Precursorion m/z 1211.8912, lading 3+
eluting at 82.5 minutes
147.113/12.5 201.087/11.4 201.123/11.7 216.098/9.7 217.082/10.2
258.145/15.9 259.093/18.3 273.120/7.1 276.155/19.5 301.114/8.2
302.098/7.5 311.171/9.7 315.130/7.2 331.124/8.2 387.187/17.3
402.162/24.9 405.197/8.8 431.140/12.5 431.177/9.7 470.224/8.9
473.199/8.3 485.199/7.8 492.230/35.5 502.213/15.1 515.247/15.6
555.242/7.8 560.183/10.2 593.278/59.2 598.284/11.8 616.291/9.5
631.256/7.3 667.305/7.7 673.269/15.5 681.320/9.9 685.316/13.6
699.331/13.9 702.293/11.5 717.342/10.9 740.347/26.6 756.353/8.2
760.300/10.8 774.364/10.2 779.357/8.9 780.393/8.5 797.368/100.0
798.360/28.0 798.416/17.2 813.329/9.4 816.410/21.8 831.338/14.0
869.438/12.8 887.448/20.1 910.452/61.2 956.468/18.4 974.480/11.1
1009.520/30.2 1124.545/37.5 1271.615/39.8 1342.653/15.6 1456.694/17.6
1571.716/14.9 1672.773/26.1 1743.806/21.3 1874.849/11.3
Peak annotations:
147.113 y1
276.155 y2
405.197 y3
492.230 y4
593.278 y5
740.347 y6
797.368 y7
910.452 y8
1009.520 y9
1124.545 y10
1271.615 y11
1342.653 y12
1456.694 y13
1571.716 y14
1672.773 y15
1743.806 y16
1874.849 y17
201.123 b2
515.247 b5
616.291 b6
717.342 b7
816.410 b8
887.448 b9
974.480 b10
258.145 y2-H2O
387.187 y3-H2O
779.357 y7-H2O
311.171 b3-H2O
598.284 b6-H2O
699.331 b7-H2O
869.438 b9-H2O
956.468 b10-H2O
201.087 int AE
216.098 int SQ
217.082 int TD
259.093 int EE
273.120 int SQG
301.114 int DNA
302.098 int DDA
315.130 int QGE
331.124 int TDN
402.162 int SQGE
431.140 int DDAE
431.177 int SIDD
Best match: ISQGETTVASIDDAEELMATDNAFDVLGFTSEEK
Assignment confidence: near certain
Alternatives: n/a
Protein match: Myosin-7 (MYH7, P12883); Order not fixed by the main ion series: I1-S2, Q3-E5, I11-L17

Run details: The sample was obtained from Homo sapiens. Sample conditions: clinical group: histologically normal; time: fetal; material: heart; extract: SDS-PAGE gel protein fractionation; method: gel fractionation, LTQ Orbitrap Velos; fraction: 06. Fragmented by HCD.